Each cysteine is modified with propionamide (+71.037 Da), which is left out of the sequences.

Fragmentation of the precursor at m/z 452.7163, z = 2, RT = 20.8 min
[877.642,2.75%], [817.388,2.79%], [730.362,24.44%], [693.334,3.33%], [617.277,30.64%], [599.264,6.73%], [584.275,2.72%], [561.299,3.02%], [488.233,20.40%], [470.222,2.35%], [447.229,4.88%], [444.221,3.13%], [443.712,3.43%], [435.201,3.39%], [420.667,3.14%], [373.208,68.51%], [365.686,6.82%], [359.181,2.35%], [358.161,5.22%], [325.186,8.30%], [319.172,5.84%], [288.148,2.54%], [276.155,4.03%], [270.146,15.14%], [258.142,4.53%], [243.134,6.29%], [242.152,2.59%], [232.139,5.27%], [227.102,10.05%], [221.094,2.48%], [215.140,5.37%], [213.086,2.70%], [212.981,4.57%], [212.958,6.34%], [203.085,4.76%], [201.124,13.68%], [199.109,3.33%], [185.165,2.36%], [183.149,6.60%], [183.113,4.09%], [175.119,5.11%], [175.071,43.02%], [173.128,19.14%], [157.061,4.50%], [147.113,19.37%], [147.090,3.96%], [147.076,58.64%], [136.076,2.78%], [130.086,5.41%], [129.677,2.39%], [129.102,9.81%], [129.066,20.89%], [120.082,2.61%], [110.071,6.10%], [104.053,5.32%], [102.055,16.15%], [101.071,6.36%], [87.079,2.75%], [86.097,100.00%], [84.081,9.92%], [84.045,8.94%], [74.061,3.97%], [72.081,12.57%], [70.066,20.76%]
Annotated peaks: 147.11: y1 +K, 276.16: y2 +E, 373.21: y3 +P, 488.23: y4 +D, 617.28: y5 +E, 730.36: y6 +L, 365.69: y6^2, 817.39: y7 +S, 175.07: b2 +SS, 129.10: y1-H2O, 130.09: y1-NH3, 258.14: y2-H2O, 470.22: y4-H2O, 599.26: y5-H2O, 157.06: b2-H2O, 270.15: b3-H2O, 147.08: a2, 443.71: prec-H2O^2, 173.13: int. SL-CO, 183.11: int. SL-H2O, 199.11: int. PE-CO, 201.12: int. SL, 213.09: int. DP, 215.14: int. LE-CO, 227.10: int. PE, 243.13: int. LE, 358.16: int. LED, 70.07: imm. P, 84.05: imm. E-H2O, 84.08: imm. K-NH3, 86.10: imm. L/I, 102.06: imm. E
Peptide: SSLEDPEK
Probability correct: 0.99
Mods: none; Intensity explained: 78%; Bond coverage: 7 of 7; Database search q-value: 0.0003; From protein: D-beta-hydroxybutyrate dehydrogenase, mitochondrial (BDH1, Q02337); Precursor neutral mass: 903.418 Da

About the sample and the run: Organism of origin: Bos taurus. Sample conditions: strain: German Holstein; material: kidney cortex and medulla; medium: total mixed ration, 15% crude protein. The proteins were cleaved with trypsin. Spectrometer: Q Exactive HF.